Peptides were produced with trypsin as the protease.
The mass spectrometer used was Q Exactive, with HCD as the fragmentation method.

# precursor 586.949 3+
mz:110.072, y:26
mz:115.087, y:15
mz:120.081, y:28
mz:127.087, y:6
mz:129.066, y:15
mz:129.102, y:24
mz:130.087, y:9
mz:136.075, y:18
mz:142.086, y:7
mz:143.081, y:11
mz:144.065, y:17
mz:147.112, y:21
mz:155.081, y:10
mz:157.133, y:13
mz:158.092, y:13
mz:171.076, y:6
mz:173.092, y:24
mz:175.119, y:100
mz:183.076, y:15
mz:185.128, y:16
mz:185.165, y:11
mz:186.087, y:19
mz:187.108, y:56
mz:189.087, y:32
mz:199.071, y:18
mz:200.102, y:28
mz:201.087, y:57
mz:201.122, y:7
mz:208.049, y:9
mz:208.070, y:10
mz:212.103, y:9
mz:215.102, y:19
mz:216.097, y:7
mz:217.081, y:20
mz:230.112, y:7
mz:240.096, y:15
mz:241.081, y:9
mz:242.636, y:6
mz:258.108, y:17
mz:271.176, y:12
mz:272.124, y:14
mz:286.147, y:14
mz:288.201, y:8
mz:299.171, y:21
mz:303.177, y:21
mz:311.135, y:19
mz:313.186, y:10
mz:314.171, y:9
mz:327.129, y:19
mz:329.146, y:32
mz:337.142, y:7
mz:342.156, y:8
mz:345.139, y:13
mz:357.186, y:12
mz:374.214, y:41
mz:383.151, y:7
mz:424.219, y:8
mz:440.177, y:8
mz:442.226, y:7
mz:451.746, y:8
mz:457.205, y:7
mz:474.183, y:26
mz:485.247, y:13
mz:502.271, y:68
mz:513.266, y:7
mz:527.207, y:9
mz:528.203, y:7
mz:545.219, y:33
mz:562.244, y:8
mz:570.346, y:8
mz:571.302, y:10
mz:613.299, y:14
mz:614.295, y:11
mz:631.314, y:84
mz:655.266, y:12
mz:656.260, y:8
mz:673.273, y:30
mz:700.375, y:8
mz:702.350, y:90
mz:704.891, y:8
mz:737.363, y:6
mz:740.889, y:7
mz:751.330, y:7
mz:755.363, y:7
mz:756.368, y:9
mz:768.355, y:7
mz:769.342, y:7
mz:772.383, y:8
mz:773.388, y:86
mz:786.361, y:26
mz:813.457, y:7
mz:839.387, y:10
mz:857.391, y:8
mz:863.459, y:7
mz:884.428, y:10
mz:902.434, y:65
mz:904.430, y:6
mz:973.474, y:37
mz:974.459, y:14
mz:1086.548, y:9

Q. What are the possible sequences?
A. DTQEAQLAEAAEQAQR, 99%

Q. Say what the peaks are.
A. 175.119 = y1, 303.177 = y2, 374.214 = y3, 502.271 = y4, 631.314 = y5, 702.350 = y6, 773.388 = y7, 902.434 = y8, 973.474 = y9, 1086.548 = y10, 217.081 = b2, 345.139 = b3, 474.183 = b4, 545.219 = b5, 673.273 = b6, 786.361 = b7, 857.391 = b8, 158.092 = y1-NH3, 286.147 = y2-NH3, 357.186 = y3-NH3, 485.247 = y4-NH3, 613.299 = y5-H2O, 614.295 = y5-NH3, 756.368 = y7-NH3, 884.428 = y8-H2O, 199.071 = b2-H2O, 327.129 = b3-H2O, 527.207 = b5-H2O, 655.266 = b6-H2O, 768.355 = b7-H2O, 769.342 = b7-NH3, 839.387 = b8-H2O, 189.087 = a2, 115.087 = AA-CO internal, 143.081 = AA internal, 157.133 = LA-CO internal, 173.092 = EA-CO internal, 183.076 = EA-H2O internal, 185.128 = LA internal, 200.102 = AQ internal, 201.087 = EA internal, 212.103 = TQ-H2O internal, 230.112 = TQ internal, 240.096 = QE-H2O internal, 258.108 = QE internal, 272.124 = AEA internal, 311.135 = QEA-H2O internal, 313.186 = AQL internal, 314.171 = LAE internal, 329.146 = QEA internal, 442.226 = EAQL internal, 457.205 = QEAQ internal

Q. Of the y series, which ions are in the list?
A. y1, y2, y3, y4, y5, y6, y7, y8, y9 and y10.

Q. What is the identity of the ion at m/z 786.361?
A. You are looking at b7 at m/z 786.361, which corresponds to the first 7 residues (DTQEAQL), charge 1+.

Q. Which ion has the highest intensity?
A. Ion y1 is the peak at m/z 175.119: the last residue (R), charge 1+.